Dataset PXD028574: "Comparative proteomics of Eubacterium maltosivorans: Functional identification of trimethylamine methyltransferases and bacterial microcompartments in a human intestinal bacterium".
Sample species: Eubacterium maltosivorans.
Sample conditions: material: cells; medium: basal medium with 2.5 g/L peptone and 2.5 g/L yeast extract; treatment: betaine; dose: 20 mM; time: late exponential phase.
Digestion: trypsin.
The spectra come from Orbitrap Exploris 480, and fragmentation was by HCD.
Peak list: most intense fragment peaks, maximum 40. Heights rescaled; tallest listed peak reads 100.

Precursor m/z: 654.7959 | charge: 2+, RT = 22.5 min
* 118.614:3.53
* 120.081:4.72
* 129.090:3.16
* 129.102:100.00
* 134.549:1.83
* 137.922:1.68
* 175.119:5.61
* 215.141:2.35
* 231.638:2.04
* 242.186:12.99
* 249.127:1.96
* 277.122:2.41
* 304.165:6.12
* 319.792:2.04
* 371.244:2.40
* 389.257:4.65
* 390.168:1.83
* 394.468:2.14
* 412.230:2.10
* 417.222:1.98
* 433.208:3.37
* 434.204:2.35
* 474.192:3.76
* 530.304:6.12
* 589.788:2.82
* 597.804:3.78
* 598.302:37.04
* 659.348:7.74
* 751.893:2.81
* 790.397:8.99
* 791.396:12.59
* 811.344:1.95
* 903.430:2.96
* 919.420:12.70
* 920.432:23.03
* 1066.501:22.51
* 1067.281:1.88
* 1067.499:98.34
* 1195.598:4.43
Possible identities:
- LTFHDFDEER [0.90]
PTMs: none; Calculated monoisotopic mass: 1307.5782 Da; Share of listed intensity explained: 6%; Cleavages seen: 5 of 9; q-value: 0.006; Protein match: Transglutaminase (CPZ25_007980, A0A4P9C6Z5); Position in protein: 436-445
Fragment assignments: 304.165 y2, 175.119 y1, 120.081 imm(F), 474.192 y7 2+, 433.208 y3, 215.141 b2